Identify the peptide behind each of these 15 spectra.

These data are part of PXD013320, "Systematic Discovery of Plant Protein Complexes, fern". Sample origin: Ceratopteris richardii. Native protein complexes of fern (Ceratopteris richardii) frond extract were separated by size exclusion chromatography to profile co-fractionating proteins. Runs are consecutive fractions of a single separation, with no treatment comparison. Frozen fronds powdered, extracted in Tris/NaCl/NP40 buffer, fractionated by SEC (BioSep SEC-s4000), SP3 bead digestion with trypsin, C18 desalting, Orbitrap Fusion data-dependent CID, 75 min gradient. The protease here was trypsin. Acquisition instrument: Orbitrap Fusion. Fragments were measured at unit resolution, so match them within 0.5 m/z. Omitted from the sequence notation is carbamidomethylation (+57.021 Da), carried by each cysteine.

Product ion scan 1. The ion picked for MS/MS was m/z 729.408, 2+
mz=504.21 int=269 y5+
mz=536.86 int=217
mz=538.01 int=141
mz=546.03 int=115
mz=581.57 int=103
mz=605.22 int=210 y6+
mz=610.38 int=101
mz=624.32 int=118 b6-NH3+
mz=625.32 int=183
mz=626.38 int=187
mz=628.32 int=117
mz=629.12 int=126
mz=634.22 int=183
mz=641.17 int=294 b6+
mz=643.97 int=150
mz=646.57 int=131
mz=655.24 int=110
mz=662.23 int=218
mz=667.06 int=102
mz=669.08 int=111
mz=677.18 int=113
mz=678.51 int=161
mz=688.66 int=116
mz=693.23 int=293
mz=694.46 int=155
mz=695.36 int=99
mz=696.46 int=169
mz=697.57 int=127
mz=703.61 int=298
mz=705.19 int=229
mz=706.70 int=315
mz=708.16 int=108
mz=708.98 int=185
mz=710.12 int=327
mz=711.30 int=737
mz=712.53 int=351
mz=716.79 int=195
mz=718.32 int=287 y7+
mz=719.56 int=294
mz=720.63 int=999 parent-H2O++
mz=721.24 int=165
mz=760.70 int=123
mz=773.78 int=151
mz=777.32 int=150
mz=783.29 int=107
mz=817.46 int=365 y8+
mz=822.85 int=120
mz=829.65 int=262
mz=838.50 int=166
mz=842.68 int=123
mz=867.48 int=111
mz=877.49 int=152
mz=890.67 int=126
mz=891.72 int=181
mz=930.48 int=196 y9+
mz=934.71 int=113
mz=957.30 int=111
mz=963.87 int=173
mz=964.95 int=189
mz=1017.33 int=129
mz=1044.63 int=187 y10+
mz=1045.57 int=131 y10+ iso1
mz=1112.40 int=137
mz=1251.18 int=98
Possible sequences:
  ATQLNIVLTNGSAR (90%)
PTMs: none
Calculated mass: 1456.7998 Da
Intensity explained: 24%
Protein's organism: Ceratopteris richardii
Residues the ladder does not order: A1-L4, N10-R14

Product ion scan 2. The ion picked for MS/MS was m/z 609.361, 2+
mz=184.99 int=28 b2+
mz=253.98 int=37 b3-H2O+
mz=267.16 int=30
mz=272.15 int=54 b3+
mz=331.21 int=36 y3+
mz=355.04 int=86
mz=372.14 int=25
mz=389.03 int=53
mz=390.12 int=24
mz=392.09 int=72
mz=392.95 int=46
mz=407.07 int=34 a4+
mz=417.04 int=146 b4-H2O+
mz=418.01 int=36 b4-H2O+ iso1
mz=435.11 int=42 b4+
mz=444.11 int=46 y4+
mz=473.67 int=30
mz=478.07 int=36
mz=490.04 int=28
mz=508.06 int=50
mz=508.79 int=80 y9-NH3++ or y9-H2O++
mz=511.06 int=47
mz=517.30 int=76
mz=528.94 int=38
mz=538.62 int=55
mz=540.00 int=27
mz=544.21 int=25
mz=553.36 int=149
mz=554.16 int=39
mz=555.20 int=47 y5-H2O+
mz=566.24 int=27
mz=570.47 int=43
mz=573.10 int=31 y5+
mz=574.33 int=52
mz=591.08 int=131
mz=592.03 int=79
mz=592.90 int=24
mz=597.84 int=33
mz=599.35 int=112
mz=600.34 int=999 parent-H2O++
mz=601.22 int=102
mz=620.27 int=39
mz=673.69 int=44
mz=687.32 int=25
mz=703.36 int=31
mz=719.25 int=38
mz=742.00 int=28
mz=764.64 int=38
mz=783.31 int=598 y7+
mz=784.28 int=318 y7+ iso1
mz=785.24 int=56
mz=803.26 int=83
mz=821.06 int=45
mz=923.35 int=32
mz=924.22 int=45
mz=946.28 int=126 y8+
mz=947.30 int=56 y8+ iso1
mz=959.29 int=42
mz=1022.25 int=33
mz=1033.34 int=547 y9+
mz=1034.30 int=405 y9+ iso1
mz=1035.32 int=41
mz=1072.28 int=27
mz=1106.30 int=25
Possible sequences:
  ALSYPLELIAK (99%)
PTMs: none
Calculated mass: 1216.7067 Da
Intensity explained: 62%
Protein's organism: Ceratopteris richardii
Residues the ladder does not order: A1-L2, P5-L6, I9-K11

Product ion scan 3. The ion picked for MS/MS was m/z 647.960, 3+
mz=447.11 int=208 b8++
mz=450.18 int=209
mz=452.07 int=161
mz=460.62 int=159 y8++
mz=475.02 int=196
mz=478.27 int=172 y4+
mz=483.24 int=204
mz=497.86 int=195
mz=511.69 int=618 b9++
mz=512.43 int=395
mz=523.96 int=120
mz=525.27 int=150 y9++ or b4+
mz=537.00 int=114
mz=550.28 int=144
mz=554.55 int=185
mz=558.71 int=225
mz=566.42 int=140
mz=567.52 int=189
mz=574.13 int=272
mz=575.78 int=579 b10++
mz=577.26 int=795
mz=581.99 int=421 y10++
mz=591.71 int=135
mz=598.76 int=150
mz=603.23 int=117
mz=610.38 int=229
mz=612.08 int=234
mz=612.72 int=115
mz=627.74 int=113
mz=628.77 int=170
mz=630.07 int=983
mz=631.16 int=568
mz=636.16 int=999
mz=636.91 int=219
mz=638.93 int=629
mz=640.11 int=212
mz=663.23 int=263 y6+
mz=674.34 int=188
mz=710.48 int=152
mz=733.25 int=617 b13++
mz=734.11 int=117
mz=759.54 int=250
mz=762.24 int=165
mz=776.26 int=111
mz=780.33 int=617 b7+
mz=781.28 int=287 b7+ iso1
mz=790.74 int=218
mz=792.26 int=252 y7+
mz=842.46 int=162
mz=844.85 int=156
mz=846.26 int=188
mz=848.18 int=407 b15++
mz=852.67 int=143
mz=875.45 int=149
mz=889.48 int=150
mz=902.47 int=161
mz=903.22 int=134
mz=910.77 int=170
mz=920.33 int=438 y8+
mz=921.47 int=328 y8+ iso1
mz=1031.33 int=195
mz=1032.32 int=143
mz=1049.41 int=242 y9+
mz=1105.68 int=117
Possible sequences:
  EHEEALALEQENADDTK (99%)
PTMs: none
Calculated mass: 1940.8599 Da
Intensity explained: 33%
Protein's organism: Ceratopteris richardii
Residues the ladder does not order: E1-A7, N12-A13, T16-K17

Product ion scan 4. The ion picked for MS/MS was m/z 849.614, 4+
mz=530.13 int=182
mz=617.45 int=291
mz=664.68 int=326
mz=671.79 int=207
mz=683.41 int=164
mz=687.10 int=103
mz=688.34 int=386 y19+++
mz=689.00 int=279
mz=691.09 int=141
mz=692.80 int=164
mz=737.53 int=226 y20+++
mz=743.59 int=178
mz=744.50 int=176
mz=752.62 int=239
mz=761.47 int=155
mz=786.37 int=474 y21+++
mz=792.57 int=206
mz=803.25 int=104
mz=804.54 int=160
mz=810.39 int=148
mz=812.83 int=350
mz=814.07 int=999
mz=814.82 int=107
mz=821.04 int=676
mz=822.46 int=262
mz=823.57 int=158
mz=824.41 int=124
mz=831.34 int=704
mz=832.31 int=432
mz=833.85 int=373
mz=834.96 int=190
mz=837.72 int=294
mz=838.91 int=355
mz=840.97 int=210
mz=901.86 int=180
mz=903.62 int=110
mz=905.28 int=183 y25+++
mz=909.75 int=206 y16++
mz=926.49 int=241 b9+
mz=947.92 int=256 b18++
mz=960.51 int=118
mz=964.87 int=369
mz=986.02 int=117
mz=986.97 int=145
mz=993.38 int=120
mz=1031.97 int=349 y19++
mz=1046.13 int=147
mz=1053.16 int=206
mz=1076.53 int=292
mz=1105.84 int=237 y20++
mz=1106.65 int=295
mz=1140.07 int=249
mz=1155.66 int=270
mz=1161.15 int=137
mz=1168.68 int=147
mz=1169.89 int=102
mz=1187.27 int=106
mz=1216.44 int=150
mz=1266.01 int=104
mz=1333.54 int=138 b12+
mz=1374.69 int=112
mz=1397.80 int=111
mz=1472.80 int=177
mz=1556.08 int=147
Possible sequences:
  HAEDDDGGELM[Oxidation]FGGMDSNHFTGTHTYVPVSR (85%)
  none of these (15%)
PTMs: oxidation on M11
Calculated mass: 3394.4255 Da
Intensity explained: 18%
Protein's organism: Ceratopteris richardii
Residues the ladder does not order: H1-D6, G7-E9, G13-M15, D16-N18, H19-R31

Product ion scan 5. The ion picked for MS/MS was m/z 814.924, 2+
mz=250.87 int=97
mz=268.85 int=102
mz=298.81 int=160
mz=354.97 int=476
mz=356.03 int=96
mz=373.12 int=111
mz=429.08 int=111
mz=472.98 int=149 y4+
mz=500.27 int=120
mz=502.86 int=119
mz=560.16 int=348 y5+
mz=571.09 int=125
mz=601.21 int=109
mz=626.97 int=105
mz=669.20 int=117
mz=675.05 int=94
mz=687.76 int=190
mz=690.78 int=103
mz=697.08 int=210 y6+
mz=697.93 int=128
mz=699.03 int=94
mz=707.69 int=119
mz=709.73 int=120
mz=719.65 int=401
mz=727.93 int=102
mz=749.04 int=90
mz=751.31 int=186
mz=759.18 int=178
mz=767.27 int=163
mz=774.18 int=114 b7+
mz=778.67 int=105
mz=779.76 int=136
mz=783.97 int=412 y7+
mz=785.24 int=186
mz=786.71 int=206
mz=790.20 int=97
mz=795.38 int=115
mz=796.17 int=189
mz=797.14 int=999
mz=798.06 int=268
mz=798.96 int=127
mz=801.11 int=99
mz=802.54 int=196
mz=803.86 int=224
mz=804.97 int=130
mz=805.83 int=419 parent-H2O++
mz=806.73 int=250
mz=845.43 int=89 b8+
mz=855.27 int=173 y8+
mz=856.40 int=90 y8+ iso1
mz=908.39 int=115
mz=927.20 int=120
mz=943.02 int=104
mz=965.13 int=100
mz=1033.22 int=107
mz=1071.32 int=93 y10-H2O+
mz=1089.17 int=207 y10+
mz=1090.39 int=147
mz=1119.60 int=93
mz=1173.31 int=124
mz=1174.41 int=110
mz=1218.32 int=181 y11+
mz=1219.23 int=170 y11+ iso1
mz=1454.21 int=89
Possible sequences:
  LVVVEYAASHSPNSR (99%)
PTMs: none
Calculated mass: 1627.8318 Da
Intensity explained: 24%
Protein's organism: Ceratopteris richardii
Residues the ladder does not order: L1-V4, Y6-A7, P12-R15

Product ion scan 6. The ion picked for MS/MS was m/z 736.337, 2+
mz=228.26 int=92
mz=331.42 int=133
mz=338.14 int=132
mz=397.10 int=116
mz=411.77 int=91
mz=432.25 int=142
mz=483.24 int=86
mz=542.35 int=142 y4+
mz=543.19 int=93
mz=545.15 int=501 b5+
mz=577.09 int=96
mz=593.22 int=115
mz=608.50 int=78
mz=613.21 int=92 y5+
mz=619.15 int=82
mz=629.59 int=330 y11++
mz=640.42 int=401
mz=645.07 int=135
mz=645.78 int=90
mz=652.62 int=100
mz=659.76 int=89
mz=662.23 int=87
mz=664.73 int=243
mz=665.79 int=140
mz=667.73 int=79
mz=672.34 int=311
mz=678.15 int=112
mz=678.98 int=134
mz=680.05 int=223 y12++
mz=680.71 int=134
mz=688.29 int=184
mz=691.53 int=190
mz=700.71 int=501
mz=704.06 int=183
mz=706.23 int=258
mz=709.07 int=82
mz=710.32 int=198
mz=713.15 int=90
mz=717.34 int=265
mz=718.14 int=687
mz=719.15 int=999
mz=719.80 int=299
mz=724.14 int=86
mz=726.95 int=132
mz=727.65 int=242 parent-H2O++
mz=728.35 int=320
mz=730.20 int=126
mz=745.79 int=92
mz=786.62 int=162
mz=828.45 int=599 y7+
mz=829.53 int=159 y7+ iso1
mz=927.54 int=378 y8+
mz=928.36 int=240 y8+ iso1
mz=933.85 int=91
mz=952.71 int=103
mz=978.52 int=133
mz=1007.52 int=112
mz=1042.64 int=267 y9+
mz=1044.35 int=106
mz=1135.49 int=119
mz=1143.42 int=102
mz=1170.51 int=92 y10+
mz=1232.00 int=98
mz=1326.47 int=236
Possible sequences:
  [Acetyl]-ATSQDVSQAEHEK (99%)
PTMs: acetylation on the N-terminus
Calculated mass: 1470.6587 Da
Intensity explained: 26%
Protein's organism: Ceratopteris richardii
Residues the ladder does not order: S7-Q8, E10-K13

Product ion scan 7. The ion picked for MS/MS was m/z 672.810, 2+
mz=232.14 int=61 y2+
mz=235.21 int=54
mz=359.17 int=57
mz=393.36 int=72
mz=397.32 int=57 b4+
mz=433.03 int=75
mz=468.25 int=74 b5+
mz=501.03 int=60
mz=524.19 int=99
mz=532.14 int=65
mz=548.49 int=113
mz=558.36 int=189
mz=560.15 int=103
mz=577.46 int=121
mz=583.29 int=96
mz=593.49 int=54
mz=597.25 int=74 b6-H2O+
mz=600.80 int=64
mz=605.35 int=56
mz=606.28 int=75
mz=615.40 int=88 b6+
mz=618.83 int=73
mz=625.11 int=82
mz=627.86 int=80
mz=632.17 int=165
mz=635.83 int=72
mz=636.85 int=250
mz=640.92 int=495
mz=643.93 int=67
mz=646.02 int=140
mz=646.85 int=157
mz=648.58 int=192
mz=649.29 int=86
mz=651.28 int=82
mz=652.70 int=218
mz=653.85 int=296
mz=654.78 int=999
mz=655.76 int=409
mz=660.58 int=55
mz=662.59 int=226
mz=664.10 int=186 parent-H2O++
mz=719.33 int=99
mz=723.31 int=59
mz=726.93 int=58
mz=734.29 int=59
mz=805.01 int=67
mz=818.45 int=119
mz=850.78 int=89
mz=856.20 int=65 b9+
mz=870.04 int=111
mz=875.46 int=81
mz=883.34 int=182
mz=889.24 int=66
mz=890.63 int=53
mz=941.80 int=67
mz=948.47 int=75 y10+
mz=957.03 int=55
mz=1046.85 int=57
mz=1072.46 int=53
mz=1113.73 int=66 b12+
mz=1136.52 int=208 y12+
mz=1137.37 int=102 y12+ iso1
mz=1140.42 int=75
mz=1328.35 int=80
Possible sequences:
  HAGMAM[Oxidation]AGLAADGR (90%)
PTMs: oxidation on M6
Calculated mass: 1343.6074 Da
Intensity explained: 13%
Protein's organism: Ceratopteris richardii
Residues the ladder does not order: H1-A2, G3-M4, A7-L9, A10-D12, G13-R14

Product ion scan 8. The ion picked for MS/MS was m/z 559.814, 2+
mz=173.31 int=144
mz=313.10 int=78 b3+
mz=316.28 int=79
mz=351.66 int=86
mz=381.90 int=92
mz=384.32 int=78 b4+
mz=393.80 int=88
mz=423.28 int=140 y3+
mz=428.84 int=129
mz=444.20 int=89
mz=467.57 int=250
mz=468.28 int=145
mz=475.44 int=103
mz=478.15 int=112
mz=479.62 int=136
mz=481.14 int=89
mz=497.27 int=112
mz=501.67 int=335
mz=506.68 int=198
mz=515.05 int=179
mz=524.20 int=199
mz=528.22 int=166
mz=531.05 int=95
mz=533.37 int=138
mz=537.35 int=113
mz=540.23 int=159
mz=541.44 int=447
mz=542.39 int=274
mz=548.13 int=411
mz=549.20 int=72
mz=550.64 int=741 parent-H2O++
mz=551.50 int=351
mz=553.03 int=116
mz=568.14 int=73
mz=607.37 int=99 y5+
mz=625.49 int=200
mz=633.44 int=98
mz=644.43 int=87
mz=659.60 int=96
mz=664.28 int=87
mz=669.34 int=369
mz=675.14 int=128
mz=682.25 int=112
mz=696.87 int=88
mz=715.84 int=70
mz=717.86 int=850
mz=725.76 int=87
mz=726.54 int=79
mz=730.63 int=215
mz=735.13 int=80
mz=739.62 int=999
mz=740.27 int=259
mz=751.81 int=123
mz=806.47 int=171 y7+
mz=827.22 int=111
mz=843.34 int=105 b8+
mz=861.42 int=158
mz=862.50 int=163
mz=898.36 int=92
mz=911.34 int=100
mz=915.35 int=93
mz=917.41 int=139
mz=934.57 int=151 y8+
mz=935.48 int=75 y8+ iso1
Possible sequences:
  IAQAQALFEK (99%)
PTMs: none
Calculated mass: 1117.6132 Da
Intensity explained: 14%
Protein's organism: Ceratopteris richardii
Residues the ladder does not order: I1-A2, A6-L7, E9-K10

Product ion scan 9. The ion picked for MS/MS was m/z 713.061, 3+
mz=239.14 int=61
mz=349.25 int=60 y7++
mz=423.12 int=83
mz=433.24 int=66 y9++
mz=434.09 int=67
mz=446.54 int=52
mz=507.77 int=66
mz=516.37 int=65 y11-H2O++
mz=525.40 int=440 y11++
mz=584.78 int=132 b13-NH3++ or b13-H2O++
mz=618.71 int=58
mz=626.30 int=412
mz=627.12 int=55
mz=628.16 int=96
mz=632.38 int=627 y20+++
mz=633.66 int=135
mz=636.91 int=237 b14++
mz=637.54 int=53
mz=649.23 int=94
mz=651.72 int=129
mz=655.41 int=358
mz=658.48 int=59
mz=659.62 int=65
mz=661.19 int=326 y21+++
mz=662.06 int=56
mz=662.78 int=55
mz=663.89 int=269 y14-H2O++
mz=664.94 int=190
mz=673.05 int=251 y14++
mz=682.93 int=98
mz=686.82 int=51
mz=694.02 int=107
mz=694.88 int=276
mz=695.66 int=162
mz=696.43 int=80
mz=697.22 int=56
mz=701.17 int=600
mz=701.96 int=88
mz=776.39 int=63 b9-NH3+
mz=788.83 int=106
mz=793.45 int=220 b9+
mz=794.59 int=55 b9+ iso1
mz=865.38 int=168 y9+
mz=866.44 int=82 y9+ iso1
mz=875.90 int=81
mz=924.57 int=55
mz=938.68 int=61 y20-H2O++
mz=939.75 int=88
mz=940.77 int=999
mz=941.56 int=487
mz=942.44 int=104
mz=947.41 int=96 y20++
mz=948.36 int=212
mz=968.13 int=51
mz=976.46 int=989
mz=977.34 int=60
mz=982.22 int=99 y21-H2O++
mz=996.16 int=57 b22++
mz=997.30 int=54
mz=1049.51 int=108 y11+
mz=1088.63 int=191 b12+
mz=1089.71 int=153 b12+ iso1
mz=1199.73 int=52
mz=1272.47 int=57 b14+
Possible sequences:
  GVSPAGKPVPPTPSPAPTPPASK (90%)
PTMs: none
Calculated mass: 2136.1579 Da
Intensity explained: 36%
Protein's organism: Ceratopteris richardii
Residues the ladder does not order: G1-V2, P4-V9, P10-T12, P13-S14, P15-A16, P17-S22

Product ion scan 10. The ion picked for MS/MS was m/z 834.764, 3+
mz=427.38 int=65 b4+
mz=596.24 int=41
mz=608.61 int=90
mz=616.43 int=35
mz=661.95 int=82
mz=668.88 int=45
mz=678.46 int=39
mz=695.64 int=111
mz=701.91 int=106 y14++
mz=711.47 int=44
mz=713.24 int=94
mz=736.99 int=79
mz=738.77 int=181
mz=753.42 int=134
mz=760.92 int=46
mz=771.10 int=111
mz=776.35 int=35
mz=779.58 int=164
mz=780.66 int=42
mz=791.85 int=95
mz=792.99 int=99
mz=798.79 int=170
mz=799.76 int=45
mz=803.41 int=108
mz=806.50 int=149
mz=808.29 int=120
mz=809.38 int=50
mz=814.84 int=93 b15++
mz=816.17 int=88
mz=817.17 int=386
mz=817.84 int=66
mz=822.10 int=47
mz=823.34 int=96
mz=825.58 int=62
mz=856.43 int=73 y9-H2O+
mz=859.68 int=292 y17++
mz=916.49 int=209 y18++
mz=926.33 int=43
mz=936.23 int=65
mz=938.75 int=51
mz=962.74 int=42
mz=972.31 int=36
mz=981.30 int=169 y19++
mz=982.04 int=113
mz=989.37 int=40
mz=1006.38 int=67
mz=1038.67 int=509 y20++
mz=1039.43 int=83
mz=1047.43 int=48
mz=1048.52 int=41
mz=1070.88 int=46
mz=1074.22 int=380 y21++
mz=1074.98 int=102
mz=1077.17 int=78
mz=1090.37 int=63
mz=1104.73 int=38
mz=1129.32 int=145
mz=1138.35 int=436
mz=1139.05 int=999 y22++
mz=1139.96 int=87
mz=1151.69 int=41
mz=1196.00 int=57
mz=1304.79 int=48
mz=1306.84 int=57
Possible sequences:
  LLEADENPFAVSIDNKPTVSASGK (90%)
PTMs: none
Calculated mass: 2501.2649 Da
Intensity explained: 38%
Protein's organism: Ceratopteris richardii
Residues the ladder does not order: P8-A10, V11-N15, K16-K24

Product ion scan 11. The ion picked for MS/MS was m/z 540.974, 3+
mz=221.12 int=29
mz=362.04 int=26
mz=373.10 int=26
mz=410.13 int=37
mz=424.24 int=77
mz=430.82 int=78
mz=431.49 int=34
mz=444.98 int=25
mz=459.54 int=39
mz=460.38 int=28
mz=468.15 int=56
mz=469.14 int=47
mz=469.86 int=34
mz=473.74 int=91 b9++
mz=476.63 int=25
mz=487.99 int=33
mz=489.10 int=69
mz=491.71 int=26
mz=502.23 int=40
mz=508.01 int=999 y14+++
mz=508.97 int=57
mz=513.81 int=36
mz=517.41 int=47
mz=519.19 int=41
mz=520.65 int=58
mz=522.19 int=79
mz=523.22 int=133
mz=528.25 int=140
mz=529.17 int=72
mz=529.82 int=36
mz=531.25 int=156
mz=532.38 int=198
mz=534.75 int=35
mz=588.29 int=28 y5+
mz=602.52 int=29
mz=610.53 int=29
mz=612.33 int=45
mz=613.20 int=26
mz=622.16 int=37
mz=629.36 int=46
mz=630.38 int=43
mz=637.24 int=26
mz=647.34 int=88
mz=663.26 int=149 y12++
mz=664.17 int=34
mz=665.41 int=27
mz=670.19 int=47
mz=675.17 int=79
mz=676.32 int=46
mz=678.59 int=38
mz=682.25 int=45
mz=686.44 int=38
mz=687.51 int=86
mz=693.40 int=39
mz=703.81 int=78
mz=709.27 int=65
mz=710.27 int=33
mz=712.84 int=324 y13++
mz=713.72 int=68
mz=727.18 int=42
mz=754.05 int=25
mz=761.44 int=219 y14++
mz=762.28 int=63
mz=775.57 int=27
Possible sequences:
  VPVSVLHDVSVQSVR (99%)
PTMs: none
Calculated mass: 1619.8995 Da
Intensity explained: 37%
Residues the ladder does not order: S4-V9, V11-R15

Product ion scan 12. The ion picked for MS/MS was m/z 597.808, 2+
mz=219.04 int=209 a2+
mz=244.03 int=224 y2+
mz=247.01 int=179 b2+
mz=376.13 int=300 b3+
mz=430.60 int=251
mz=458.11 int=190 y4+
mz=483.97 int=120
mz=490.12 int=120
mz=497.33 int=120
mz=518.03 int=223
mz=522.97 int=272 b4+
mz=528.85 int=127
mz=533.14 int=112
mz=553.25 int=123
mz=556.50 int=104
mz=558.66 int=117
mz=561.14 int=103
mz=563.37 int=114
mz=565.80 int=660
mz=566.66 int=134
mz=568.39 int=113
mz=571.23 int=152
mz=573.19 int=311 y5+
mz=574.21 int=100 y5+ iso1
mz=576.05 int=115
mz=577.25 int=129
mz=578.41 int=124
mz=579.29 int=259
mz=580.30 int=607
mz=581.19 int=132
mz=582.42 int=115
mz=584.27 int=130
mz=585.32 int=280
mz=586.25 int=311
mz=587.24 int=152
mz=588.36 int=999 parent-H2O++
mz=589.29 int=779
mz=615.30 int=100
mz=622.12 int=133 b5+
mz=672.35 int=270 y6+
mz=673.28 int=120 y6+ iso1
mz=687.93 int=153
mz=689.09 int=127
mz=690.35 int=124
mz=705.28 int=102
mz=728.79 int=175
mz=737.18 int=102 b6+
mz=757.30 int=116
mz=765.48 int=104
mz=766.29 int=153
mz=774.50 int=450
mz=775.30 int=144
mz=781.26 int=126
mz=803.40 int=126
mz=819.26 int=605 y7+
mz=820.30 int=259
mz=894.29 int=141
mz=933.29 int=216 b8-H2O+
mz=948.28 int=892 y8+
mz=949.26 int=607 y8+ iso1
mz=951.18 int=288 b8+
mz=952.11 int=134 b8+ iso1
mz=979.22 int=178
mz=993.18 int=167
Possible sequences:
  M[Oxidation]VEFVDTIPK (99%)
PTMs: oxidation on M1
Calculated mass: 1193.6002 Da
Intensity explained: 42%
Protein's organism: Ceratopteris richardii
Residues the ladder does not order: M1-V2, T7-I8, P9-K10

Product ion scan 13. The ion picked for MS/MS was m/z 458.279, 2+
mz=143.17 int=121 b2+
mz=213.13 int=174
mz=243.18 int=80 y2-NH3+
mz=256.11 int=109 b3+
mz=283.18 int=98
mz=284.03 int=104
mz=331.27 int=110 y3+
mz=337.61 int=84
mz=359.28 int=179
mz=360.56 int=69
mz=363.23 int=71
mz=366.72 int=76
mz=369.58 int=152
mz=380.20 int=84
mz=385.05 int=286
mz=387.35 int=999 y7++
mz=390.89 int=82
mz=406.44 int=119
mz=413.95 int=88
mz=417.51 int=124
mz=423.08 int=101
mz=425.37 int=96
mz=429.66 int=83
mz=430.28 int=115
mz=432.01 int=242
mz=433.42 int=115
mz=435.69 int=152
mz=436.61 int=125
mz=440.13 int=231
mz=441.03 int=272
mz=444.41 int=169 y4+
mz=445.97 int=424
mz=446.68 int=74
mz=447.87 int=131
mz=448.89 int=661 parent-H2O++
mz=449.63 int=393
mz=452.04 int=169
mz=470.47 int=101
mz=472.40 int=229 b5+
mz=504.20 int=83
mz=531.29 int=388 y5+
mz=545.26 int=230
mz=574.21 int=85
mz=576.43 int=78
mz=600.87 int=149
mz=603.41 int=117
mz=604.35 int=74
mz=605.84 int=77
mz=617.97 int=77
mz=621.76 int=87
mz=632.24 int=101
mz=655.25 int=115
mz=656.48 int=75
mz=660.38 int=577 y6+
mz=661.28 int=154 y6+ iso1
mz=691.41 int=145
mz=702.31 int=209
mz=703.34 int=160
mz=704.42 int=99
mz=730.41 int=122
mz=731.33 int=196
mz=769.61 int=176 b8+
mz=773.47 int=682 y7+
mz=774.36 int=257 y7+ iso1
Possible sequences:
  AALESLALK (99%)
PTMs: none
Calculated mass: 914.5437 Da
Intensity explained: 41%
Protein's organism: Ceratopteris richardii
Residues the ladder does not order: A7-L8

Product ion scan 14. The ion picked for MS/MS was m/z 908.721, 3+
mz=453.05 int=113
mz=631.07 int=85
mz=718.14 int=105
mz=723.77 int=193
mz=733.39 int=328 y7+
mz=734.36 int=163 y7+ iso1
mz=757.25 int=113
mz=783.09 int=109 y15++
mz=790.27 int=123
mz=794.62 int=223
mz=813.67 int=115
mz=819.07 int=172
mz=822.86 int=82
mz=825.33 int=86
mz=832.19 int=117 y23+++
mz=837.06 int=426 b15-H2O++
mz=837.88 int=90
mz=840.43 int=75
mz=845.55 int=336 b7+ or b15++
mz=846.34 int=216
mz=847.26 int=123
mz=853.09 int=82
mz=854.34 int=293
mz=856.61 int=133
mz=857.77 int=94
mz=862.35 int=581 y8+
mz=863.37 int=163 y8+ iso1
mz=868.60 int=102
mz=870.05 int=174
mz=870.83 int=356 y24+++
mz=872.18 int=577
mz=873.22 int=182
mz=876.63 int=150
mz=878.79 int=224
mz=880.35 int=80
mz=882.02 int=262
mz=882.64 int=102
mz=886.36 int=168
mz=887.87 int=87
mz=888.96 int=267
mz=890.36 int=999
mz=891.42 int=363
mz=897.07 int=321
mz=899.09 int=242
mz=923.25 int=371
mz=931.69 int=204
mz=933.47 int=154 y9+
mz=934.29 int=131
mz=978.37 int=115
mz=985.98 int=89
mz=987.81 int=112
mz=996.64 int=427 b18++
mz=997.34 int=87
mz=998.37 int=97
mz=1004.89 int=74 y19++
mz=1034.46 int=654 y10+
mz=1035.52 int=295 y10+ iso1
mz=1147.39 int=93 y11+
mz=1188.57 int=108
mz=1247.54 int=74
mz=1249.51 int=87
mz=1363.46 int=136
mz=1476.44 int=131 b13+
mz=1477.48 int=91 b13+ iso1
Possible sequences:
  DDKEEVEADEDSNTITAEPESESGK (90%)
PTMs: none
Calculated mass: 2723.1417 Da
Intensity explained: 35%
Protein's organism: Ceratopteris richardii
Residues the ladder does not order: K3-V6, E7-E10, D11-N13, P19-K25

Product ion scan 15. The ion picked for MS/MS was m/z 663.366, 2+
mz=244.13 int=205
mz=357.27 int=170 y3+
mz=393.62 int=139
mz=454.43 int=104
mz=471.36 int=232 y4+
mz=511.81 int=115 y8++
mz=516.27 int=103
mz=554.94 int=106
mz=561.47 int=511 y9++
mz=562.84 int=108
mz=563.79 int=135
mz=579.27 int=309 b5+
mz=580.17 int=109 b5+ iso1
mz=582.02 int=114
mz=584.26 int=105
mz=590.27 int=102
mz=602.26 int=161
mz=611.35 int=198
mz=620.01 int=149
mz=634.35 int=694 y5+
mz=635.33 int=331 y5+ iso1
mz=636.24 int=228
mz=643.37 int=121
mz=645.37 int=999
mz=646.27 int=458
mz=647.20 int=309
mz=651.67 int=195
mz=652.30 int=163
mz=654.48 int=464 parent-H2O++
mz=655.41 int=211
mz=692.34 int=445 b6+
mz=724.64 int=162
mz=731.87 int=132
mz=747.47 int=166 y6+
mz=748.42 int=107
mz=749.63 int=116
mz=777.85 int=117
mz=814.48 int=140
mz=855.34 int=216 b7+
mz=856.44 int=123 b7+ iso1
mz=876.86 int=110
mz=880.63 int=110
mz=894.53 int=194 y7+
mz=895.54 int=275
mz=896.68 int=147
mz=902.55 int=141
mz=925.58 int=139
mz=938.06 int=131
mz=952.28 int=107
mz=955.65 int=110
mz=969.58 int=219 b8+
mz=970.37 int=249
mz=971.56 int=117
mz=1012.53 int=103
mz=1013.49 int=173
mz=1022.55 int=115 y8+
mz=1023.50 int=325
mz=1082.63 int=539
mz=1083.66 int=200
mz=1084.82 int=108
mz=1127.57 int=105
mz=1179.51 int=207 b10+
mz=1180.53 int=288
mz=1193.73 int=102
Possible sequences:
  GFVQFIYNPIK (99%)
PTMs: none
Calculated mass: 1324.7180 Da
Intensity explained: 35%
Protein's organism: Ceratopteris richardii
Residues the ladder does not order: G1-F2, P9-I10